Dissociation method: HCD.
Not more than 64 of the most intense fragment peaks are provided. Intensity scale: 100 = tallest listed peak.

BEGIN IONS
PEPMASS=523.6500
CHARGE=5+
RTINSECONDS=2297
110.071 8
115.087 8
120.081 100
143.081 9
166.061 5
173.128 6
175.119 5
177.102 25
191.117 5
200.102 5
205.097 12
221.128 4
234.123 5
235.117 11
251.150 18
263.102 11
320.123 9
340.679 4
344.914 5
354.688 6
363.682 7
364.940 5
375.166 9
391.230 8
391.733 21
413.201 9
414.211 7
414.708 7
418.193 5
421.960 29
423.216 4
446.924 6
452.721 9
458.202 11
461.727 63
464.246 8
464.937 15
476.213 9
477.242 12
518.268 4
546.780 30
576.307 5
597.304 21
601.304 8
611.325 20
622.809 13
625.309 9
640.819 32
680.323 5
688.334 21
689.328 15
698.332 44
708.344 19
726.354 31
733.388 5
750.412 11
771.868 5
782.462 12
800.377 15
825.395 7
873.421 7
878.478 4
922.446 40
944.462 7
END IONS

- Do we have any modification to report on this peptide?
  Yes. To report: deamidation on N12.

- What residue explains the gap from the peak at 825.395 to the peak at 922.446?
  For a gap of 97.051, the match is proline (P), with residue mass 97.053.

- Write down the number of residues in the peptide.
  It has 24 residues.

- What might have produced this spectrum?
  1. LHPYNTFAAGFN(+0.98)STGLPHSHSTTR (strong)

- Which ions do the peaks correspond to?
  110.071 H immonium, 115.087 AA-CO internal, 120.081 F immonium, 143.081 AA internal, 175.119 y1, 177.102 GF-CO internal, 200.102 AAG internal, 205.097 GF internal, 235.117 HP internal, 251.150 b2, 263.102 FN(+0.98) internal, 320.123 GFN(+0.98) internal, 363.682 b6++, 375.166 PYN internal, 413.201 y7++, 452.721 y8-H2O++, 461.727 y8++, 464.246 y4, 476.213 PYNT internal, 518.268 y9++, 546.780 y10++, 597.304 y11++, 601.304 y5, 625.309 b5, 640.819 y12++, 688.334 y6, 689.328 y13-H2O++, 698.332 y13++, 708.344 b6-H2O, 726.354 b6, 771.868 y14++, 800.377 y15++, 825.395 y7, 873.421 b7, 922.446 y8, 944.462 b8

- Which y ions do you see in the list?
  y1, y4, y5, y6, y7, y8, y9, y10, y11, y12, y13, y14 and y15.

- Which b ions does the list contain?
  b2, b5, b6, b7 and b8.

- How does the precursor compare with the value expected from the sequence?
  Theory gives m/z 523.6545; the error is then -8.6 ppm.

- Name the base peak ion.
  Peak at m/z 120.081, assigned F immonium: the immonium ion of phenylalanine.